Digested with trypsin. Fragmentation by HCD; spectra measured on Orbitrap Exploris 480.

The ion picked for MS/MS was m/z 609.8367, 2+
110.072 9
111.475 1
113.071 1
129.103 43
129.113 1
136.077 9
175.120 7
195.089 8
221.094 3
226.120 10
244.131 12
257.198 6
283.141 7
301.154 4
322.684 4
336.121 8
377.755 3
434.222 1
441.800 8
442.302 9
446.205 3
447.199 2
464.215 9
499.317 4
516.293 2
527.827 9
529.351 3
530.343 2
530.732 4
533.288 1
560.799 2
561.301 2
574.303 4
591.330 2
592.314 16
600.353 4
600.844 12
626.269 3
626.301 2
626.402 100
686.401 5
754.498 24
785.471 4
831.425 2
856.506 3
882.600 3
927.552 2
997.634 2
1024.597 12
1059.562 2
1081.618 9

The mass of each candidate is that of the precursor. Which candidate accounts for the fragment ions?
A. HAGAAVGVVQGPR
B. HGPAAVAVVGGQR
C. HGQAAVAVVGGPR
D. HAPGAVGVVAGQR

Option B: HGPAAVAVVGGQR. How many b and y ions does each candidate match? 2 for A, 11 for B, 4 for C and 7 for D.

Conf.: high, 90%
Ion assignments: 110.07 H immonium, 175.12 y1, 195.09 b2, 434.22 b5, 516.29 y5, 533.29 b6, 600.84 prec-18^2+, 686.40 y7, 785.47 y8, 856.51 y9, 927.55 y10, 1024.60 y11, 1081.62 y12
Another precursor seems to contribute: YGDKKPLAGLR, charge 2, m/z 609.36; its peaks: 221.09 b2, 336.12 b3, 464.22 b4, 529.35 y5, 592.31 b5, 626.40 y6, 754.50 y7, 882.60 y8